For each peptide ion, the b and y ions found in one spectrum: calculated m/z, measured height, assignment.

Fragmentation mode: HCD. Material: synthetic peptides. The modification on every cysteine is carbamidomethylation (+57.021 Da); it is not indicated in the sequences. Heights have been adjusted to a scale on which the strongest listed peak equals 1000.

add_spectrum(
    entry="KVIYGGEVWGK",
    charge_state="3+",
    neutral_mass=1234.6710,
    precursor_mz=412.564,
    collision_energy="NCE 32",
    peaks=[(147.113, 467, "y1"), (195.610, 10, "y3^2"), (204.134, 841, "y2"), (228.171, 78, "b2"), (338.177, 48, "y6^2"), (341.255, 495, "b3"), (390.214, 1000, "y3"), (489.282, 442, "y4"), (504.318, 162, "b4"), (561.340, 108, "b5"), (618.361, 177, "b6"), (675.346, 88, "y6"), (732.367, 155, "y7"), (747.404, 167, "b7"), (846.472, 20, "b8")]
)

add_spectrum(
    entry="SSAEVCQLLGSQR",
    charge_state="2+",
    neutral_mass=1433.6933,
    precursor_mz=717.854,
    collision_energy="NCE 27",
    peaks=[(175.071, 56, "b2"), (175.119, 76, "y1"), (246.108, 116, "b3"), (303.178, 92, "y2"), (375.151, 469, "b4"), (390.210, 177, "y3"), (447.231, 1000, "y4"), (474.219, 200, "b5"), (481.248, 77, "y8^2"), (530.782, 49, "y9^2"), (560.315, 506, "y5"), (595.303, 22, "y10^2"), (630.822, 39, "y11^2"), (634.250, 41, "b6"), (673.399, 278, "y6"), (762.309, 43, "b7"), (801.458, 292, "y7"), (875.393, 87, "b8"), (961.488, 857, "y8"), (988.477, 45, "b9"), (1045.498, 12, "b10"), (1060.557, 330, "y9"), (1132.530, 5, "b11"), (1189.599, 96, "y10"), (1260.636, 34, "y11")]
)

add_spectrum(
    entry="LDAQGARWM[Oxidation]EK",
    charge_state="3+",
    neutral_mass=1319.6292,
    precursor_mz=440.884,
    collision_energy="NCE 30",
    peaks=[(147.113, 115, "y1"), (229.118, 192, "b2"), (276.155, 54, "y2"), (300.155, 6, "b3"), (423.191, 26, "y3"), (447.219, 130, "y7^2"), (511.248, 158, "y8^2"), (546.766, 691, "y9^2"), (604.280, 1000, "y10^2"), (609.270, 35, "y4"), (765.371, 29, "y5"), (836.408, 24, "y6"), (893.430, 211, "y7"), (1021.488, 30, "y8")]
)

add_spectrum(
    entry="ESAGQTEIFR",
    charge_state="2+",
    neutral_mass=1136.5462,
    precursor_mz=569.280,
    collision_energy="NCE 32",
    peaks=[(175.119, 203, "y1"), (217.082, 86, "b2"), (288.119, 12, "b3"), (322.187, 311, "y2"), (397.214, 21, "y6^2"), (435.271, 323, "y3"), (564.314, 375, "y4"), (665.362, 1000, "y5"), (793.420, 221, "y6"), (850.442, 659, "y7"), (921.479, 410, "y8"), (1008.511, 71, "y9")]
)

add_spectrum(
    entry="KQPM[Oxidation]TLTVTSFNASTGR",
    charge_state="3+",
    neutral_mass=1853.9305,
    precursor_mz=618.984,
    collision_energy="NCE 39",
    peaks=[(175.119, 438, "y1"), (232.140, 97, "y2"), (257.161, 118, "b2"), (333.188, 189, "y3"), (408.718, 159, "b7^2"), (420.220, 513, "y4"), (491.257, 714, "y5"), (501.249, 100, "b4"), (602.297, 199, "b5"), (605.300, 1000, "y6"), (715.381, 93, "b6"), (751.369, 29, "y14^2"), (752.369, 445, "y7"), (816.428, 185, "b7"), (839.401, 538, "y8"), (915.497, 54, "b8"), (940.448, 465, "y9"), (1039.517, 114, "y10"), (1140.564, 89, "y11")]
)